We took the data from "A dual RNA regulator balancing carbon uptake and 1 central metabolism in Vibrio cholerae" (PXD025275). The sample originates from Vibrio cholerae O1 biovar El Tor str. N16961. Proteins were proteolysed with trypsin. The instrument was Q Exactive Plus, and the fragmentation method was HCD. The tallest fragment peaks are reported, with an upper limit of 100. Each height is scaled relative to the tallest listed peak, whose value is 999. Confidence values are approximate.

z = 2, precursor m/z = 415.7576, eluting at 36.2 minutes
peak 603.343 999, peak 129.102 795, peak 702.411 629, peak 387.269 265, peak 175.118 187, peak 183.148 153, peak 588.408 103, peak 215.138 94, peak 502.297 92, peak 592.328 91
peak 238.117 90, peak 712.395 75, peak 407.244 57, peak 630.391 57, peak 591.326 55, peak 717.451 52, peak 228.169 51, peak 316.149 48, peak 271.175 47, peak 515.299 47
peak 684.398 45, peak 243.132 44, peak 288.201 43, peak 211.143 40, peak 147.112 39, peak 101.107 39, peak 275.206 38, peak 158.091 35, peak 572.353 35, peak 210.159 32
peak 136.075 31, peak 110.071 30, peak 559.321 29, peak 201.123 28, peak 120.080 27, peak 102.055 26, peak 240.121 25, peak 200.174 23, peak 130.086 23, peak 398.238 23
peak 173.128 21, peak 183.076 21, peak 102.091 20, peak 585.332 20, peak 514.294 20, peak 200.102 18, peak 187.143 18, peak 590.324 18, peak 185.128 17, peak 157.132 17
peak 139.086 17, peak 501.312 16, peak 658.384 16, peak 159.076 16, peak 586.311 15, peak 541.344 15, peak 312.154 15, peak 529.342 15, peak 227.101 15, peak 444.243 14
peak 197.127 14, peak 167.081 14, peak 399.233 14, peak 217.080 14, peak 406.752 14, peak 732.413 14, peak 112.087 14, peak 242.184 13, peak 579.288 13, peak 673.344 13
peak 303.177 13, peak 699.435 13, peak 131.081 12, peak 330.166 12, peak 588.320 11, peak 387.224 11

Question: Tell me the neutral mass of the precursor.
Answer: Multiplying (m/z − 1.00728) by 2 gives a neutral mass of 829.501 Da.

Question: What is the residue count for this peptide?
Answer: 7 residues in total.

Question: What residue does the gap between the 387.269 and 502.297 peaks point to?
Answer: That is a gap of 115.028, so it matches aspartate (D) (residue mass 115.027).

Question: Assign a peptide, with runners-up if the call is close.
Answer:
#1 KVTDVLR [99%]

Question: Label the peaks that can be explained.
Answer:
101.107	a1
112.087	Imm-R-NH3
158.091	y1-NH3
173.128	int(VT-CO)
175.118	y1
200.174	a2
201.123	int(VT)
210.159	b2-H2O
211.143	b2-NH3
217.080	int(TD)
228.169	b2
271.175	y2-NH3
288.201	y2
316.149	int(VTD)
387.269	y3
406.752	precursor-H2O(2+)
407.244	precursor-NH3(2+)
444.243	b4
502.297	y4
585.332	y5-H2O
586.311	y5-NH3
603.343	y5
684.398	y6-H2O
702.411	y6